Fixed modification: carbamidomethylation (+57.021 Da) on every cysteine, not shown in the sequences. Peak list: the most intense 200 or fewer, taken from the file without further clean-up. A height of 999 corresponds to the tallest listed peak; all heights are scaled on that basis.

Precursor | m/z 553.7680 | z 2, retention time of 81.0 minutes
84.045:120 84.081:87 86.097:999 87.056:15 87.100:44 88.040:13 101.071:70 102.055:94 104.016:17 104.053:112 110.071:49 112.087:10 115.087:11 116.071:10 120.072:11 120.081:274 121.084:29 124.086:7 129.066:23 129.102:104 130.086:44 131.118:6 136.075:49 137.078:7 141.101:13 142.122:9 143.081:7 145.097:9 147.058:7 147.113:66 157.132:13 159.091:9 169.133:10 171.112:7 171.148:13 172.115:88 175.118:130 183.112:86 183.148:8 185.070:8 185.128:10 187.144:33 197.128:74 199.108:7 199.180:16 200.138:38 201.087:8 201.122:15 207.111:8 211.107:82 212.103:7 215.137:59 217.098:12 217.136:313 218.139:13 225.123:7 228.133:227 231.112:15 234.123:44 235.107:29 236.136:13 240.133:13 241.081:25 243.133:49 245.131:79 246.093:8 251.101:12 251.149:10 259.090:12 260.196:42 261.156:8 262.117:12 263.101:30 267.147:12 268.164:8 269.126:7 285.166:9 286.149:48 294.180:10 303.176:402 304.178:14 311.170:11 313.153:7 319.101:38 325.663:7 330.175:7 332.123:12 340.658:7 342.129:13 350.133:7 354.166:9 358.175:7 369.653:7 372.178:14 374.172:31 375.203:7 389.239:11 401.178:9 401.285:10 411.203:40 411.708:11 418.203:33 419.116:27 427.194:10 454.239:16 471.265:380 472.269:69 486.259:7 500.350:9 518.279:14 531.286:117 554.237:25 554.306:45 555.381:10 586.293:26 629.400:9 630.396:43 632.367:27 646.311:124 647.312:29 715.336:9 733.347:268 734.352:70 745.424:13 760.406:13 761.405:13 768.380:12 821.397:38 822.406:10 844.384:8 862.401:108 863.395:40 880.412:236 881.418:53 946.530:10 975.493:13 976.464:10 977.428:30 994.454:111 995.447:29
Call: MLEFDPAQR (0.99)
Modified residues: none
Monoisotopic mass: 1105.5226 Da
Mass error: -1.1 ppm
Backbone bonds with an ion: 7 of 8
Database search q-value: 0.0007
Protein: Dual specificity protein kinase CLK3 (Clk3, O35492)
Protein positions: 452-460
Taxon: Mus musculus
Labelled peaks:
86.097 immonium L/I
303.176 y2
471.265 y4
217.136 a2
120.081 immonium F
175.118 y1
84.045 immonium E-H2O
104.053 immonium M
862.401 y7
102.055 immonium E
245.131 b2
101.071 immonium Q
472.269 y4 isotope
215.137 int LE-CO
243.133 int LE
286.149 y2-NH3
87.100 immonium L/I isotope
374.172 b3
263.101 int FD
121.084 immonium F isotope
235.107 int FD-CO
586.293 y5
454.239 y4-NH3
304.178 y2 isotope
218.139 a2 isotope
975.493 y8
88.040 immonium D
236.136 y4²⁺
112.087 immonium R-NH3
285.166 y2-H2O
844.384 y7-H2O
358.175 y6-H2O²⁺
225.123 int LE-H2O

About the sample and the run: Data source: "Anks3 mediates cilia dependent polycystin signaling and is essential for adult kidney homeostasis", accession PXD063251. Organism of origin: Mus musculus. Conditions of this sample: strain: Pkd1 flox/flox; Pax8rtTA; TetOCre; material: primary kidney cell culture; extract: anti-Anks3 immunoprecipitate, 75 kDa gel band. Cleaved with trypsin. Mass spectrometer: Q Exactive Plus.